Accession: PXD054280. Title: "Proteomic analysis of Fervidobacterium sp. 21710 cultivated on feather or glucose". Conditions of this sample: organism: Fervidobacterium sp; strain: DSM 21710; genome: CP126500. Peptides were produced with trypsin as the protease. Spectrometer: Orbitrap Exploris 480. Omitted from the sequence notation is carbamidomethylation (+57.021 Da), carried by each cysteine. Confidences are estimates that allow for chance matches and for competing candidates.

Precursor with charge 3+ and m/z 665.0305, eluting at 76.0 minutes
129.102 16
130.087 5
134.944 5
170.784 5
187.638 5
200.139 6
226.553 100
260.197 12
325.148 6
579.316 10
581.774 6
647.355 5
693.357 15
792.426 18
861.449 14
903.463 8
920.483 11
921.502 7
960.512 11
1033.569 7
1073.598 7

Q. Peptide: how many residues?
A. 18 amino acid residues.

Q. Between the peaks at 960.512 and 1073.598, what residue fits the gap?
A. Spacing 113.086 -> leucine or isoleucine (L/I), residue mass 113.084.

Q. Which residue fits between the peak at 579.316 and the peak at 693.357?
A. The two peaks differ by 114.041; this matches asparagine (N), residue mass 114.043.

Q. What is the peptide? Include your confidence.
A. AKYGVQVDVIQVNFGDIK (almost certain)

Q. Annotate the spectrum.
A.
  792.43 y(7)
  129.10 y(1)-18
  693.36 y(6)
  861.45 b(8)
  260.20 y(2)
  920.48 y(8)
  960.51 b(9)
  579.32 y(5)
  903.46 y(8)-17
  1073.60 b(10)
  1033.57 y(9)
  200.14 b(2)
  647.36 b(6)
  130.09 y(1)-17

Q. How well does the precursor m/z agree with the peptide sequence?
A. The calculated m/z comes out at 665.0300, for an error of +0.8 ppm.

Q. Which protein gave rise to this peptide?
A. Sugar ABC transporter substrate-binding protein (JM64_02025, A0A172T1T5, Fervidobacterium pennivorans), residues 45 to 62 (shared; other genes: 2).

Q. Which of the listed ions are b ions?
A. b2, b6, b8, b9 and b10.

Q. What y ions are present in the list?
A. y2, y5, y6, y7, y8 and y9.